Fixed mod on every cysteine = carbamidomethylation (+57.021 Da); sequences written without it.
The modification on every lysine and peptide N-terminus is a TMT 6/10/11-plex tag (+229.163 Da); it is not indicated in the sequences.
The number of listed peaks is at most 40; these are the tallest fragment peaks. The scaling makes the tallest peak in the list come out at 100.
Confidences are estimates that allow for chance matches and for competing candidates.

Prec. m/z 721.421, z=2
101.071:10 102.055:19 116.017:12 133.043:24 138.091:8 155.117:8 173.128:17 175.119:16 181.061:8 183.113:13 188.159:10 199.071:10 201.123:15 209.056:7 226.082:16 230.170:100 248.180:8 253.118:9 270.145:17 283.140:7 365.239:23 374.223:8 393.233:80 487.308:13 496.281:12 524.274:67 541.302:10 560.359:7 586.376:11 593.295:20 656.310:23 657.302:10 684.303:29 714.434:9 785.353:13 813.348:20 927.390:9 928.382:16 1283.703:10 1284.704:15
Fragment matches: y1 = 175.12, b2 = 374.22, b3 = 487.31, b4 = 586.38, b5 = 714.43, imm. Q = 101.07, whole tag = 230.17
Rank 1: GSLVQASPANLR (90%)
PTMs: only the fixed ones | Theoretical neutral mass: 1440.8252 Da | Bond coverage: 5 of 11 | Protein match: Inter-alpha-trypsin inhibitor heavy chain H1 (ITIH1, A0A8I3Q1V1) | Residues: 341-352 | Neutral mass: 1440.827 Da

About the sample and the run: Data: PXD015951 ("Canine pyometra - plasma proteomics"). The sample was prepared from Canis lupus familiaris. The enzyme used for digestion was trypsin. The measurements were made on Q Exactive Plus.